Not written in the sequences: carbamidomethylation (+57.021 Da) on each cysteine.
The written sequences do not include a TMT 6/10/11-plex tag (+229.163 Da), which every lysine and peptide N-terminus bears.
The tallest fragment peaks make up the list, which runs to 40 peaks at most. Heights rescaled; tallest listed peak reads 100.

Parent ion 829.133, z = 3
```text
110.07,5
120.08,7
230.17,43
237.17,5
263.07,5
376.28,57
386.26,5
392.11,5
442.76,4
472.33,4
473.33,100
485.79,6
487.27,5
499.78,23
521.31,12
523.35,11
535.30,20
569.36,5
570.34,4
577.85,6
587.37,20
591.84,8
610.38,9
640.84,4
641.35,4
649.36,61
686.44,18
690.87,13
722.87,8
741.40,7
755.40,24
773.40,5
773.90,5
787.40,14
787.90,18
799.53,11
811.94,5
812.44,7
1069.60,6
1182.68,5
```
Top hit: RLQEQNAIDM(+15.99)EIIVNPK [99%]
Molecular formula: C102[13C]8H187N27[15N]2O33S; Explained intensity: 77%; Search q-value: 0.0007; Protein match: UTP--glucose-1-phosphate uridylyltransferase (Ugp2, Q91ZJ5); Location: 341-357
What each peak is:
- cleaved tag, 230.17
- y2(2+), 237.17
- internal-DM(+15.99), 263.07
- y1, 376.28
- internal-DM(+15.99)E, 392.11
- b5(2+), 442.76
- y2, 473.33
- b6(2+), 499.78
- b7(2+), 535.30
- y3-H2O, 569.36
- y3-NH3, 570.34
- y3, 587.37
- b8(2+), 591.84
- b9-NH3(2+), 640.84
- b9-NH3(2+) iso1, 641.35
- b9(2+), 649.36
- y4, 686.44
- b10(2+), 722.87
- b11(2+), 787.40
- b11(2+) iso1, 787.90
- y5, 799.53
- b7, 1069.60
- b8, 1182.68

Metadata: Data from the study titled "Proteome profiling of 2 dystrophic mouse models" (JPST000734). The biological source of the sample is Mus musculus. Sample details: strain: C57BL/6 background; material: tibialis anterior muscle; health: mixed: healthy and Duchenne muscular dystrophy models; time: 16 weeks of age; multiplexed genotypes: wild type, mdx, mdx52 (3 mice each); fraction: IEF fraction 63. Proteins were proteolysed with trypsin. Mass spectrometer: Q Exactive. Fragmentation method: HCD.